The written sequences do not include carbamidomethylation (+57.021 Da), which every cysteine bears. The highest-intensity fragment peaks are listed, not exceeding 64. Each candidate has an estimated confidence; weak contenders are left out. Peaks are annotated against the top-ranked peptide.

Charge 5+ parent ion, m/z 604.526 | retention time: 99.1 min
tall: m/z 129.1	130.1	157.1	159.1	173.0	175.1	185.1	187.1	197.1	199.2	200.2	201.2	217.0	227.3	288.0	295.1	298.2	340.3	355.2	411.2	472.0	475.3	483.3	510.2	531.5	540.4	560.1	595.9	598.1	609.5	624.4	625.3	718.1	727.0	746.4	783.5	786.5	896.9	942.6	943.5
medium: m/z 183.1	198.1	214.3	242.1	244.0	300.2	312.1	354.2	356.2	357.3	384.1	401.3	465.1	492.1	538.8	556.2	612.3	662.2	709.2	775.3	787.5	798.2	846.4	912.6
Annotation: 175.1: y1; 312.1: y2; 411.2: y3; 510.2: y4; 746.4: y6; 942.6: y8; 472.0: y8^2+; 540.4: y9^2+; 896.9: y15^2+; 159.1: b2; 157.1: y1-H2O; 295.1: y2-NH3; 384.1: b5-H2O; 598.1: y15^3+ or y10^2+; 943.5: y8 isotope
Ranked matches: {"GTGGEIQLTDAIALLIEEDHPVHVVVHR": "secure"}
Formula: C133H216N38O42; Theoretical neutral mass: 3017.5934 Da; Matched intensity: 29%; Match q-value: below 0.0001; Source protein: UTP--glucose-1-phosphate uridylyltransferase (galU, I7G7R7); Protein positions: 237-264; Measured neutral mass: 3017.594 Da; Order not fixed by the main ion series: G1-T2, G3-A13, L14-D19, P21-V22, H23-V24

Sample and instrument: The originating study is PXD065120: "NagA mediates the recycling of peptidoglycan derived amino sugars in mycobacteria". The sample was sourced from Mycolicibacterium smegmatis. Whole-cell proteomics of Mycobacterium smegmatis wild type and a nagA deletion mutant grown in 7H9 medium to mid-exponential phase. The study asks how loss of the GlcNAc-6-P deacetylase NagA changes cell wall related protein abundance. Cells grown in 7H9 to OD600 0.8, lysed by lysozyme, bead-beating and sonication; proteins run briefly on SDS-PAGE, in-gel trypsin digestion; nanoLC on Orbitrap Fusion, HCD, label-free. enzyme=trypsin. Instrument = Orbitrap Fusion. Fragment m/z values are accurate only to about 0.5.